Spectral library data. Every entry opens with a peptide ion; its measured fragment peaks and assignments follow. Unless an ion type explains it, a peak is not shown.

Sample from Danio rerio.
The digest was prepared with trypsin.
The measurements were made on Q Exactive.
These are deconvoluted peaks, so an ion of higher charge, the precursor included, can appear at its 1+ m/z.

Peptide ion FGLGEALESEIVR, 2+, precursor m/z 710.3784
102.0554,13 Imm-E
120.0810,87 Imm-F
143.1177,14 internal GL-CO
157.1335,4 internal AL-CO
159.0766,6 internal GE-CO
171.1133,14 internal GL
173.0924,7 internal EA-CO
175.1190,31 y1
177.1021,12 a2
185.1279,8 internal AL
187.0713,16 internal GE
201.0867,10 internal EA
205.0972,43 b2
228.1340,8 internal GLG
258.1087,14 internal GEA
274.1883,8 y2
318.1814,10 b3
371.1906,8 internal LGEA
387.2714,9 y3
476.2507,7 a5
504.2447,6 b5
516.3146,5 y4
603.3451,39 y5
732.3868,61 y6
845.4714,68 y7
916.5094,88 y8
1045.5511,34 y9
1084.5526,6 y10-H2O
1102.5721,100 y10
Reliability: very high, 99%

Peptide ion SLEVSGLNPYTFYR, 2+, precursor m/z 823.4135
120.0808,10 Imm-F
136.0755,12 Imm-Y
173.1285,17 a2
175.1190,5 y1
201.1231,12 b2
330.1662,5 b3
960.4572,3 y7
1130.5623,4 y9
1217.5898,7 y10
1316.6504,3 y11
1645.8220,100 precursor
Reliability: very high, 99%

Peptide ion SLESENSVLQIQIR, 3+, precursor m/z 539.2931
101.0713,15 Imm-Q
102.0554,10 Imm-E
158.0924,7 y1-NH3
173.1284,88 a2
175.1189,27 y1
189.0882,4 internal ES-CO
199.0710,6 internal ES-H2O
201.1233,35 b2
202.0821,7 internal NS
214.1550,2 internal LQ-CO
217.0818,8 internal ES
242.1493,23 internal LQ
271.1785,3 y2-NH3
288.2023,14 y2
313.1142,6 internal SEN-H2O
330.1643,7 b3
331.1237,6 internal SEN
355.2332,3 internal LQI
399.1861,3 b4-H2O
399.2355,5 y3-NH3
416.2614,26 y3
528.2260,3 b5-H2O
529.3458,54 y4
640.3779,7 y5-NH3
657.4026,78 y5
729.2974,3 b7-H2O
747.3139,11 b7
753.4611,4 y6-NH3
770.4871,100 y6
869.5502,4 y7
1070.6167,2 y9
Reliability: very high, 99%